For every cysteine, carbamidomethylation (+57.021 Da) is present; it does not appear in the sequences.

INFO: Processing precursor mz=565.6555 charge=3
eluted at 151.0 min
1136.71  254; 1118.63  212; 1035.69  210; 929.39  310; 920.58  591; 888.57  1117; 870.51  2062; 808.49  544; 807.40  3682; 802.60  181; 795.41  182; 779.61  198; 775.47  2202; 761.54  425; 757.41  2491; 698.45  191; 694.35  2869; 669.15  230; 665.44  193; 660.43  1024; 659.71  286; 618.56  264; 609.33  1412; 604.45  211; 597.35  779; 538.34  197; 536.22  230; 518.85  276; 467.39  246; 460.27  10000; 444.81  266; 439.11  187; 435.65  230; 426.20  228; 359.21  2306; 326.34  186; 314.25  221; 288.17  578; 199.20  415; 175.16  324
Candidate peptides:
#1 RPEVDPILDTVTALR	0.99
Monoisotopic mass: 1693.9363 Da
Explained intensity: 88%
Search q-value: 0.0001
Fragment matches: 460.27 -> y4+, 807.40 -> b7+, 694.35 -> b6+, 757.41 -> y7-H2O+, 359.21 -> y3+, 775.47 -> y7+, 870.51 -> y8-H2O+, 609.33 -> b11-H2O++, 888.57 -> y8+, 660.43 -> y6+, 597.35 -> b5+, 920.58 -> b8+, 288.17 -> y2+, 808.49 -> b7+ iso1, 175.16 -> y1+, 444.81 -> y8++, 618.56 -> b11++, 1136.71 -> b10+, 669.15 -> b12++, 1118.63 -> b10-H2O+, 1035.69 -> b9+

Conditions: The analysed material came from Leishmania donovani. Conditions of this sample: strain: HU3; material: promastigote cells; time: mid-logarithmic growth phase; medium: RPMI with 10% fetal bovine serum and hemin. Digestion was done with trypsin. MS/MS acquired on LTQ Orbitrap Velos. Expect fragment mass errors of up to 0.5 m/z.